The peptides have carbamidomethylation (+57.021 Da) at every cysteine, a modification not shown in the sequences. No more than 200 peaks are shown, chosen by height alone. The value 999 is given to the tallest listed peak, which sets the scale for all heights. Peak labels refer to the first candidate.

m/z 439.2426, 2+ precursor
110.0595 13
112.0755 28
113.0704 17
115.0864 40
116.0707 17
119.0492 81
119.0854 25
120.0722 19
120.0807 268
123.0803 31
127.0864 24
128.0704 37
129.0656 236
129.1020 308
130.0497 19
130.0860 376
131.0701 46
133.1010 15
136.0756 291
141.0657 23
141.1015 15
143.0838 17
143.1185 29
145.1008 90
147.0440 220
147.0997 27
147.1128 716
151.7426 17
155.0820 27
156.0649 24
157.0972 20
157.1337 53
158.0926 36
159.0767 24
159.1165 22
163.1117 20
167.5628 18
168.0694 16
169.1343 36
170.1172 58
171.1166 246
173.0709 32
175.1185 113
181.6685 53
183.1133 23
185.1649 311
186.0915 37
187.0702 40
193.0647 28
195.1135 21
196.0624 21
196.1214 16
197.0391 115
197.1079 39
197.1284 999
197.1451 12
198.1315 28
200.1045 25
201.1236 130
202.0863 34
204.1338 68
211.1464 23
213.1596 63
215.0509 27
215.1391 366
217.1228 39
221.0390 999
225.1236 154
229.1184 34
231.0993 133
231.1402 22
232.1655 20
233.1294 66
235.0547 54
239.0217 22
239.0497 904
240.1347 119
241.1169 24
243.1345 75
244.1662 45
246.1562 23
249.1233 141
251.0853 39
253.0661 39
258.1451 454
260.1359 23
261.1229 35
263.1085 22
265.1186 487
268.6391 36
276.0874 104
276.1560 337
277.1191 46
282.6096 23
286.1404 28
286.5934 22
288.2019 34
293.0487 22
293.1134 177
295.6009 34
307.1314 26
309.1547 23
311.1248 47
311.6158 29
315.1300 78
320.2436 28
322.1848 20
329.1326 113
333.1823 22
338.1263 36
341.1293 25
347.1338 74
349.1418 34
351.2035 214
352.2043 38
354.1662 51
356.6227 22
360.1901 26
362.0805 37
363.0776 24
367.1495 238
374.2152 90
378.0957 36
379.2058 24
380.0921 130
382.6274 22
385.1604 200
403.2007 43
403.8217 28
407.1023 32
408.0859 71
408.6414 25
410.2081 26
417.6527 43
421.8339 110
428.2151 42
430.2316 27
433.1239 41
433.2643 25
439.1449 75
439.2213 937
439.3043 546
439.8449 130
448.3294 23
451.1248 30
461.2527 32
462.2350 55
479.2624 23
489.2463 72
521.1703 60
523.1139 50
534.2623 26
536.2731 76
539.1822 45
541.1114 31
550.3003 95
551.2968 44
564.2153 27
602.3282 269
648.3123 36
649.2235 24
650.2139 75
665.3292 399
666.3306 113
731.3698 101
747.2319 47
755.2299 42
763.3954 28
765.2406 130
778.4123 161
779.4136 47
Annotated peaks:
mz,ion
147.1128,y1+
204.1338,y2+
351.2035,y3+
479.2624,y4+
240.1347,y4++
550.3003,y5+
665.3292,y6+
778.4123,y7+
213.1596,b2+
731.3698,b7+
129.1020,y1-H2O+
130.0860,y1-NH3+
461.2527,y4-H2O+
462.2350,y4-NH3+
185.1649,a2+
430.2316,p-H2O++
315.1300,DAQ internal
428.2151,LDAQ internal
120.0807,imm F
352.2043,y3+ iso1
666.3306,y6+ iso1
779.4136,y7+ iso1
Possible identities:
* VLDAQFGK: very strong, 99%
Modifications: none
Formula: C40H64N10O12
Monoisotopic mass: 876.4705 Da
Precursor mass error: +0.1 ppm
Backbone bonds with an ion: 7 of 7
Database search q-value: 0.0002
Precursor neutral mass: 876.471 Da
Order taken from the database: none

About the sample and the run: The material is from Mycobacterium tuberculosis H37Rv. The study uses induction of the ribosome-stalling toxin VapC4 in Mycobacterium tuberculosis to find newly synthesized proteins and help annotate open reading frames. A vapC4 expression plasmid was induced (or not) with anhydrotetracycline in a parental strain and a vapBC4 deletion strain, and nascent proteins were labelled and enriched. Digestion: trypsin. Data were collected on Orbitrap Eclipse.